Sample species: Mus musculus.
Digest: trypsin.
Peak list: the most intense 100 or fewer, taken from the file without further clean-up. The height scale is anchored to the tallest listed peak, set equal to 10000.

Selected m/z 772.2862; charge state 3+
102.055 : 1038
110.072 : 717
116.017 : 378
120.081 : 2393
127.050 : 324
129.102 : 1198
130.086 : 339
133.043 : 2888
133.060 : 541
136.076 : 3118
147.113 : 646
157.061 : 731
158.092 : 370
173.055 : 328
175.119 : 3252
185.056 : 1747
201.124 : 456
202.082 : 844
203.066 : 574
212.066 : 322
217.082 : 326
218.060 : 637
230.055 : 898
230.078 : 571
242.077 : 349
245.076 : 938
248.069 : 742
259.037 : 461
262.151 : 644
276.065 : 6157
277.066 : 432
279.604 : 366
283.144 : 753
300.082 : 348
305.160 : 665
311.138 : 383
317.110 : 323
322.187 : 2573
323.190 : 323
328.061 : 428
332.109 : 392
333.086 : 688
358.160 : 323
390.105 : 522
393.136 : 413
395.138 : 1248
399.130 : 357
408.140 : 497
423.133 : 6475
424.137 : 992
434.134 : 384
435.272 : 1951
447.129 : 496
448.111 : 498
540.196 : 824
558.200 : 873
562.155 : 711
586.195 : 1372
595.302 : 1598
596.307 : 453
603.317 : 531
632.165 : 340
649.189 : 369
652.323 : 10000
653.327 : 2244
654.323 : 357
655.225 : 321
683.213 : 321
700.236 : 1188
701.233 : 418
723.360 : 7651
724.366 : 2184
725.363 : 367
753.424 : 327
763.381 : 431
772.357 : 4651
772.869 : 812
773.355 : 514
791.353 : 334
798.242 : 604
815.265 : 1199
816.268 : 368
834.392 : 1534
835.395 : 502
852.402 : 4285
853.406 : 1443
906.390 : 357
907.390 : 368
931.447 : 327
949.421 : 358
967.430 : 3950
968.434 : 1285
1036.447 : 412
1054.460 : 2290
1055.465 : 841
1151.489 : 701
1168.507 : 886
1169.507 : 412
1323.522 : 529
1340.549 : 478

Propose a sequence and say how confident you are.
C[Carbamidomethyl]DFYNDC[Carbamidomethyl]GDNSDEAGC[Carbamidomethyl]LFR
ID confidence: 0.99

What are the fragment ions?
102.055: imm E, 120.081: imm F, 133.043: a1, 136.076: imm Y, 158.092: y1-NH3, 173.055: int GD, 175.119: y1, 185.056: int SD-H2O, 202.082: int NS, 203.066: int SD, 217.082: int DE-CO, 218.060: int C[Carbamidomethyl]G, 230.078: int ND, 245.076: int DE, 248.069: a2, 276.065: b2, 277.066: b2 isotope, 283.144: int FY-CO, 305.160: y2-NH3, 311.138: int FY, 317.110: int DNS, 322.187: y2, 323.190: y2 isotope, 332.109: int SDE, 333.086: int DC[Carbamidomethyl]G, 390.105: int NDC[Carbamidomethyl], 395.138: a3, 423.133: b3, 424.137: b3 isotope, 435.272: y3, 447.129: int NDC[Carbamidomethyl]G, 448.111: int DC[Carbamidomethyl]GD, 558.200: a4, 586.195: b4, 595.302: y4, 596.307: y4 isotope, 652.323: y5, 653.327: y5 isotope, 683.213: b5-NH3, 700.236: b5, 723.360: y6, 724.366: y6 isotope, 725.363: y6 2nd isotope, 798.242: b6-NH3, 815.265: b6, 816.268: b6 isotope, 834.392: y7-H2O, 835.395: y7-H2O isotope, 852.402: y7, 853.406: y7 isotope, 949.421: y8-H2O, 967.430: y8, 968.434: y8 isotope, 1036.447: y9-H2O, 1054.460: y9, 1055.465: y9 isotope, 1168.507: y10, 1169.507: y10 isotope, 1323.522: y12-NH3, 1340.549: y12